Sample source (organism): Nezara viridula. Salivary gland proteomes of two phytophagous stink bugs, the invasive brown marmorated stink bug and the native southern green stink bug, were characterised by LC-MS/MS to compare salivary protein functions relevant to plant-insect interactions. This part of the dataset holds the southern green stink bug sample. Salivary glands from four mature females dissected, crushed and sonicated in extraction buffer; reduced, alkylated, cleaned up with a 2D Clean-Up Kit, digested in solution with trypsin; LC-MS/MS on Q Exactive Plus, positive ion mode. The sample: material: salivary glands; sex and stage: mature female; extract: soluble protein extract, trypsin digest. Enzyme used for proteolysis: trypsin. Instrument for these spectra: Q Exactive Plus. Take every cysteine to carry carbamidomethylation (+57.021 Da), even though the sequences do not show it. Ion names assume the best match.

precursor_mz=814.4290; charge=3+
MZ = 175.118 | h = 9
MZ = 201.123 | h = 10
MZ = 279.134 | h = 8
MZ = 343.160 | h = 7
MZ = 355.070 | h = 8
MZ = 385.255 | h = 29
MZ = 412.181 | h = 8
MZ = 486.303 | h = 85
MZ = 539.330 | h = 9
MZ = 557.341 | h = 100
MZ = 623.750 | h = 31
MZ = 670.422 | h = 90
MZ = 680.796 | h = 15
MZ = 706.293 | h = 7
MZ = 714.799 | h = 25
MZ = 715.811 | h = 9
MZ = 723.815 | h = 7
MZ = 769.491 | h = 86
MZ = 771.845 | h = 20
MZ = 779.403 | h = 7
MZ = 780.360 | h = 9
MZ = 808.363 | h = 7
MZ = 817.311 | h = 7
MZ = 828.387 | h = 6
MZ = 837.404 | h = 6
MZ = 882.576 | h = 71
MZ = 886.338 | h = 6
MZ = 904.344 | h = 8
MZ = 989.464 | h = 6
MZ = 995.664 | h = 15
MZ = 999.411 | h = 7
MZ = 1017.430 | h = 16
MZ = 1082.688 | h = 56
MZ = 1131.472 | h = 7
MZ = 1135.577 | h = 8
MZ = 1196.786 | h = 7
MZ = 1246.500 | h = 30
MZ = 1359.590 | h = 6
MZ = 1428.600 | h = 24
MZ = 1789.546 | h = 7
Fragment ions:
175.12	y1 +R
385.26	y3 +PI
486.30	y4 +T
557.34	y5 +A
670.42	y6 +L
769.49	y7 +V
882.58	y8 +L
995.66	y9 +I
1082.69	y10 +S
817.31	b8
904.34	b9 +S
1017.43	b10 +L
1131.47	b11 +N
1246.50	b12 +D
623.75	b12++
1359.59	b13 +I
723.82	b14++ +S
780.36	b15++ +I
539.33	y5-H2O
886.34	b9-H2O
999.41	b10-H2O
1428.60	b14-H2O
714.80	b14-H2O++
771.85	b15-NH3++
828.39	b16-NH3++
201.12	int(SL)
343.16	int(LND)
Candidate sequences:
  GYN(+0.98)HASDASLNDISILVLATPIR, 85%
Mods: deamidation on N3
Precursor error: +2.2 ppm
Share of listed intensity explained: 88%
Bonds covered: 14 of 22
Precursor neutral mass: 2440.265 Da